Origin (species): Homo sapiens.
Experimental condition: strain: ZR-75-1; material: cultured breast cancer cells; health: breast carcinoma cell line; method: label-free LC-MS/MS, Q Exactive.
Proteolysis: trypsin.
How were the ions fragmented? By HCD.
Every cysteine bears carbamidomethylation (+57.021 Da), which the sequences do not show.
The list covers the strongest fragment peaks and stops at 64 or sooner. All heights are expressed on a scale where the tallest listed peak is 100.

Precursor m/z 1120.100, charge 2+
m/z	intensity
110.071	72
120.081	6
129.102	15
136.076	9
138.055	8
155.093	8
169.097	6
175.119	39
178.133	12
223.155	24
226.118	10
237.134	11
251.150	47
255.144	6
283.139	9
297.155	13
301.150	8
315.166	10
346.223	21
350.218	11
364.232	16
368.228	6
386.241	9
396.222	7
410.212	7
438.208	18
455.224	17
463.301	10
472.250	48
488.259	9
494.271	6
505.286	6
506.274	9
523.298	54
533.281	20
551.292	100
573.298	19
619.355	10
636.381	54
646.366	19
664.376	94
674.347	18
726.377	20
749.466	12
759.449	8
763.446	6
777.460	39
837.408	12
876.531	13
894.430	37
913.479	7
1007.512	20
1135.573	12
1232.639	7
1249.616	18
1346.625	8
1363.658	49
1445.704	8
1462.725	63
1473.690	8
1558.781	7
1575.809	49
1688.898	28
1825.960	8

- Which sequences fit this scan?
  IGGSVHLIVNNQLGYTTPAER 0.99

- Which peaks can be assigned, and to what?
  175.119 [y1] | 472.250 [y4] | 573.298 [y5] | 674.347 [y6] | 837.408 [y7] | 894.430 [y8] | 1007.512 [y9] | 1135.573 [y10] | 1249.616 [y11] | 1363.658 [y12] | 1462.725 [y13] | 1575.809 [y14] | 1688.898 [y15] | 1825.960 [y16] | 913.479 [y16^2+] | 315.166 [b4] | 551.292 [b6] | 664.376 [b7] | 777.460 [b8] | 876.531 [b9] | 455.224 [y4-NH3] | 1346.625 [y12-NH3] | 1445.704 [y13-NH3] | 1558.781 [y14-NH3] | 297.155 [b4-H2O] | 396.222 [b5-H2O] | 533.281 [b6-H2O] | 646.366 [b7-H2O] | 759.449 [b8-H2O] | 523.298 [a6] | 636.381 [a7] | 749.466 [a8] | 169.097 [internal PA] | 223.155 [internal HL-CO] | 237.134 [internal VH] | 251.150 [internal HL] | 301.150 [internal GGSV] | 350.218 [internal VHL] | 364.232 [internal HLI] | 463.301 [internal VHLI] | 110.071 [Imm-H] | 136.076 [Imm-Y]

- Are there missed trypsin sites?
  Zero missed sites.

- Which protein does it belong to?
  2-oxoadipate dehydrogenase complex component E1 (DHTKD1, Q96HY7), residues 356 to 376.